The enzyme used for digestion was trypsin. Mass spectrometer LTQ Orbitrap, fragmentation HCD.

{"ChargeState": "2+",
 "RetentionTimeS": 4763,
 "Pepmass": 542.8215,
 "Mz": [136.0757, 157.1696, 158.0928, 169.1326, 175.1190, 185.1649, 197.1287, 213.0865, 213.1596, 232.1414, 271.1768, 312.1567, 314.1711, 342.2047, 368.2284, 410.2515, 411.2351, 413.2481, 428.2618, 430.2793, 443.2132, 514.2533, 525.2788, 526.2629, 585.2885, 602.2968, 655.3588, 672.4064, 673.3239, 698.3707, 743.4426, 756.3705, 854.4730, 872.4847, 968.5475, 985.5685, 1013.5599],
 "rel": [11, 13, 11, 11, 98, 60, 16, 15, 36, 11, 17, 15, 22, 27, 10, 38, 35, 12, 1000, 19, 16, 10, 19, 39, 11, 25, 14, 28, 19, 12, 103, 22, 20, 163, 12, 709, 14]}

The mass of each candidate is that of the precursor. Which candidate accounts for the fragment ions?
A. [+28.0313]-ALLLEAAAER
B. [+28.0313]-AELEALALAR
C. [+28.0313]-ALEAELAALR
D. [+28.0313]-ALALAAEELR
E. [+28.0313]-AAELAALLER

Select C ([+28.0313]-ALEAELAALR). A count of matched b and y ions gives 4 for A, 6 for B, 9 for C, 4 for D and 3 for E.

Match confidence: 90%
Fragment annotation: {"y1-NH3": 158.0928, "y1": 175.1190, "a2": 185.1649, "b2": 213.1596, "y2-NH3": 271.1768, "internal LEA": 314.1711, "b3": 342.2047, "y4-NH3": 413.2481, "y4": 430.2793, "internal LEAE": 443.2132, "b6": 655.3588, "y6": 672.4064, "y7": 743.4426, "y8-H2O": 854.4730, "y8": 872.4847, "y9-NH3": 968.5475, "y9": 985.5685}